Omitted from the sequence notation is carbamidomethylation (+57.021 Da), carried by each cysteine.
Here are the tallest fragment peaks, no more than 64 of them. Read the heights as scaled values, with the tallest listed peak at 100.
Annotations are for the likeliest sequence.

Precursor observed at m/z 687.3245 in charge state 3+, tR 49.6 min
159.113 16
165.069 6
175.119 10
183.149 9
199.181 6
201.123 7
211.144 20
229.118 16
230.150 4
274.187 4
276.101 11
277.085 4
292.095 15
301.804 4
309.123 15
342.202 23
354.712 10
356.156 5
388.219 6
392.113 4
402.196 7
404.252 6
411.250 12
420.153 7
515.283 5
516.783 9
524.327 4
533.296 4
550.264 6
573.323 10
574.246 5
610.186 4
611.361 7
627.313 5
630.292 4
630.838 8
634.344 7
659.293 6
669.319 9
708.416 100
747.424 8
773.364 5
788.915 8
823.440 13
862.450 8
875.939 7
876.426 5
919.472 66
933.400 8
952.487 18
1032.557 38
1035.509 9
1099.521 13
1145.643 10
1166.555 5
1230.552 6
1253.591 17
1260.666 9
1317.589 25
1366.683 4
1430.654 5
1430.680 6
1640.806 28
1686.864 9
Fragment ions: 175.119 = y1 +R; 274.187 = y2 +V; 411.250 = y3 +H; 524.327 = y4 +L; 611.361 = y5 +S; 708.416 = y6 +P; 354.712 = y6^2; 823.440 = y7 +D; 952.487 = y8 +E; 1099.521 = y9 +M(ox); 550.264 = y9^2; 1230.552 = y10 +M; 1317.589 = y11 +S; 659.293 = y11^2; 1430.680 = y12 +I; 1640.806 = y14 +PL; 292.095 = b3 +SGM(ox); 420.153 = b4 +Q; 630.292 = b6 +PL; 1166.555 = y10-64; 1253.591 = y11-64; 1366.683 = y12-64; 875.939 = y15-18^2; 876.426 = y15-17^2; 356.156 = b4-64; 183.149 = internal PL-28; 201.123 = internal IS; 211.144 = internal PL; 276.101 = internal M(ox)Q; 277.085 = internal M(ox)E; 392.113 = internal M(ox)ED
Candidate: SGM(ox)QPLISMM(ox)EDPSLHVR
Chance of being right: 99%
Competing matches: none in contention
Modified residues: oxidation on M3 and oxidation on M10 | Error: -1.0 ppm | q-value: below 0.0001 | Protein match: Importin-95 (SMACR_05454, A0A8S8ZI08) | Position in protein: 413-430 | Measured neutral mass: 2058.952 Da | Stretches of unproven order: S1-M3, P5-L6

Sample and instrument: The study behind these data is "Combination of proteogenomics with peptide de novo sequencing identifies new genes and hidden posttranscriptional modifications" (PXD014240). Species of origin: Sordaria macrospora. The sample: strain: R19027 (wild type); genotype: wild type; genome: PRJNA391581; material: mycelium; time: 7 days; medium: BMM liquid medium; method: trypsin digestion, pH 8. The protein sample was treated with trypsin for digestion.